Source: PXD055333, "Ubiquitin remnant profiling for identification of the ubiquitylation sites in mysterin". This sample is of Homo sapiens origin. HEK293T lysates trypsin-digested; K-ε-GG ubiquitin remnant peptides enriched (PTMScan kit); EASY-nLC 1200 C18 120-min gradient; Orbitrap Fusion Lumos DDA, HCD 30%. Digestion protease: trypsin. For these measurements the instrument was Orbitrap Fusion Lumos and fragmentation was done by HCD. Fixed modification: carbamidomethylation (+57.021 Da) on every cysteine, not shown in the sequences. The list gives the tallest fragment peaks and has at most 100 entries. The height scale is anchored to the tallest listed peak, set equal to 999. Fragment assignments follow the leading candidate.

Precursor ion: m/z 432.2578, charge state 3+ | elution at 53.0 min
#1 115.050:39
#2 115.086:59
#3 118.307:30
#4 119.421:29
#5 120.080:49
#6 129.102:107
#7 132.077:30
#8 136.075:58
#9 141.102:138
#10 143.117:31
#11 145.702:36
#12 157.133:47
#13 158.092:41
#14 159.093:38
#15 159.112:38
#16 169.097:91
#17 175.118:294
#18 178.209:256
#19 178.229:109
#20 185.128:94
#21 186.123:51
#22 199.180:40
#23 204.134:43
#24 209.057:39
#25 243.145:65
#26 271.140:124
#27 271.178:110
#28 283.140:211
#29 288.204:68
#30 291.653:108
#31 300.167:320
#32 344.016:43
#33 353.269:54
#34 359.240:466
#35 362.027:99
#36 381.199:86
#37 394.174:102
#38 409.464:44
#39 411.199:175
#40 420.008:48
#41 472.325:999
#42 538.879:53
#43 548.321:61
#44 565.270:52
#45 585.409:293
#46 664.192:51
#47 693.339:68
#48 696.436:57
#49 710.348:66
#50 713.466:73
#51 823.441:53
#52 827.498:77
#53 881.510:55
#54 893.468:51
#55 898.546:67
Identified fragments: 175.118 is y1 +R; 288.204 is y2 +L; 359.240 is y3 +A; 472.325 is y4 +L; 585.409 is y5 +L; 713.466 is y6 +Q; 827.498 is y7 +N; 898.546 is y8 +A; 300.167 is b2 +GK(gg); 291.653 is b5++ +PAN; 710.348 is b6 +Q; 823.441 is b7 +L; 158.092 is y1-NH3; 271.178 is y2-NH3; 696.436 is y6-NH3; 881.510 is y8-NH3; 283.140 is b2-NH3; 565.270 is b5-NH3; 693.339 is b6-NH3; 141.102 is int. PA-CO; 157.133 is int. LA-CO; 169.097 is int. PA; 185.128 is int. LA; 411.199 is int. PANQ
Potential peptides:
- GK(gg)PANQLLALR	almost certain, 99%
Elemental formula: C56H99N19O16; Monoisotopic mass: 1293.7517 Da; Precursor mass error: -0.1 ppm; Backbone bonds with an ion: 9 of 10; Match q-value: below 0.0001; Precursor neutral mass: 1293.752 Da